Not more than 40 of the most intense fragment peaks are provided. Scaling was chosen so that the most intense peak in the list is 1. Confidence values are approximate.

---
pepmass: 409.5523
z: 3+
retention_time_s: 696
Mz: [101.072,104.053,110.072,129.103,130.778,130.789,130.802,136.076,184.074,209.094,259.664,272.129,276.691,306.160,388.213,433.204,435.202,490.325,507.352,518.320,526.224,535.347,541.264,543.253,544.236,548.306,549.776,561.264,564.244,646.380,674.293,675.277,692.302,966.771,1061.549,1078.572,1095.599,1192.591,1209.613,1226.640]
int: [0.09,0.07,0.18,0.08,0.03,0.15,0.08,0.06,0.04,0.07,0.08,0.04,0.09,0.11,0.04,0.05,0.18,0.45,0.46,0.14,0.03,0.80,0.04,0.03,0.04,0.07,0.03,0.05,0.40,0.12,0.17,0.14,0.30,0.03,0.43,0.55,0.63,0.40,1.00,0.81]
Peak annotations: {"306.160": "y2 +RM", "435.202": "y3 +E", "564.244": "y4 +E", "692.302": "y5 +Q", "549.776": "y8²⁺ +RLH", "535.347": "b4", "674.293": "y5-H2O", "675.277": "y5-NH3", "541.264": "y8-NH3²⁺", "518.320": "b4-NH3", "259.664": "b4-NH3²⁺", "646.380": "b5-NH3", "388.213": "b6-NH3²⁺", "507.352": "a4", "1226.640": "p", "543.253": "int. QEER", "101.072": "immonium Q", "104.053": "immonium M", "110.072": "immonium H"}
Rank 1: KRLHQEERM
Confidence in the match: firm
Modified residues: none; Formula: C50H87N19O15S; Precursor error: +0.1 ppm; Share of listed intensity explained: 49%; Backbone bonds with an ion: 5 of 8; Source protein: Septin-10 (SEPTIN10, Q9P0V9); Location: 396-404; Neutral mass: 1225.635 Da

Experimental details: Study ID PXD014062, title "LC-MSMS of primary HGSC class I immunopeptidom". Sample from Homo sapiens. Experimental condition: material: ovarian tumor tissue; clinical group: high-grade serous ovarian carcinoma; extract: MHC class I immunoprecipitated peptides (W6/32). The experiment did not involve protease digestion of the sample. The instrument used was Q Exactive HF.